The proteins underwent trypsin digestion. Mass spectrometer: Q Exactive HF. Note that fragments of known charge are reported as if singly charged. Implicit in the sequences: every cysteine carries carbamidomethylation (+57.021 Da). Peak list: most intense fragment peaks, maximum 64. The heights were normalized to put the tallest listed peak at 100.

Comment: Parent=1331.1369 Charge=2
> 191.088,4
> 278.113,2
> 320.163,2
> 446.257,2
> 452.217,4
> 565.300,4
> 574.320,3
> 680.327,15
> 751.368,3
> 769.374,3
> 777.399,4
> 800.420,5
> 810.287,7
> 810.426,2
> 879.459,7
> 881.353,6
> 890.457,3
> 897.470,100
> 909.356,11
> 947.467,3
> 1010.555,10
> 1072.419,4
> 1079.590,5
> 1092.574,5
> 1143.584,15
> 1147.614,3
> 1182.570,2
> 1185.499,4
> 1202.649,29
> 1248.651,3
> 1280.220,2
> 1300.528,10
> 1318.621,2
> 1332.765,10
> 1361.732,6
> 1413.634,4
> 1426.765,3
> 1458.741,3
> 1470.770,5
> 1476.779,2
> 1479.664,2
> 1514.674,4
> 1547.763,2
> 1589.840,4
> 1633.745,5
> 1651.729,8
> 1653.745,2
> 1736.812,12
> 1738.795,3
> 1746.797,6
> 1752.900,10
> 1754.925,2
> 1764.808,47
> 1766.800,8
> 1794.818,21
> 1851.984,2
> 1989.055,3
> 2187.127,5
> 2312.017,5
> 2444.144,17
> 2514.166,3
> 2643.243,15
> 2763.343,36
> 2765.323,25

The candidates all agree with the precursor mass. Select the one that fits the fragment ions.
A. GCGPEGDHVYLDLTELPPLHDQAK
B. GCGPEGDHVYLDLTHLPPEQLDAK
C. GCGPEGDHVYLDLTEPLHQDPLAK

B fits best. The counts of b and y ions that match are 16 for A, 23 for B and 16 for C.

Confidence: 99%
Peak assignments:
y8 897.470
b16 1764.808
b22 2444.144
internal PPEQLD 680.327
a16 1736.812
b9 909.356
y15 1752.900
b12 1300.528
y9 1010.555
b15 1651.729
y8-H2O 879.459
b8 810.287
y12 1361.732
b16-H2O 1746.797
y7 800.420
b10 1072.419
b11 1185.499
b14 1514.674
y14 1589.840
internal PPEQL 565.300
b13 1413.634
internal PPEQ 452.217
y17 1989.055
y10 1147.614
y13-H2O 1458.741
y5 574.320
y11 1248.651
y16 1851.984
y4 446.257
y13 1476.779